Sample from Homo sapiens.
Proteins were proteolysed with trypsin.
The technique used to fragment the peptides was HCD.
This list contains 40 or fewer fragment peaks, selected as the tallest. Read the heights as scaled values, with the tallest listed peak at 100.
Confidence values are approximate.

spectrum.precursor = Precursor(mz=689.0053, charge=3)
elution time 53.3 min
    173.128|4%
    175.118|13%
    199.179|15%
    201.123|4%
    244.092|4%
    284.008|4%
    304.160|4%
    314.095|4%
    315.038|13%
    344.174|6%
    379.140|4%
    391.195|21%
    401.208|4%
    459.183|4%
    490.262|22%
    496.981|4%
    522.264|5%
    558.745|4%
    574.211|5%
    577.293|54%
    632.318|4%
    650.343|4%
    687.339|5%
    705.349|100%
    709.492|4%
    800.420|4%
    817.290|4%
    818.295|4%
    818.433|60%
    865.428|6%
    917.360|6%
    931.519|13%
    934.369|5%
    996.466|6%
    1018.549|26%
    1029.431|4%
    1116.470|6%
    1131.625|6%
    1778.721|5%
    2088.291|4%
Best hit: DSENQSSSVLSLLQSVSER [near certain, 99%]
Modifications: none; Monoisotopic mass: 2063.9971 Da; Mass error: -1.5 ppm; Matched intensity: 81%; Bond coverage: 11 of 18; Residues the ladder does not order: D1-Q5, S6-V9
Peak labels: 173.128 int LS-CO | 175.118 y1 | 201.123 int LS | 244.092 int EN | 304.160 y2 | 314.095 b3-H2O | 344.174 y6-H2O²⁺ | 391.195 y3 | 401.208 y7-NH3²⁺ | 459.183 int SENQ | 490.262 y4 | 574.211 b5 | 577.293 y5 | 687.339 y6-H2O | 705.349 y6 | 800.420 y7-H2O | 817.290 b8-H2O | 818.433 y7 | 931.519 y8 | 934.369 b9 | 1018.549 y9 | 1029.431 b10-H2O | 1116.470 b11-H2O | 1131.625 y10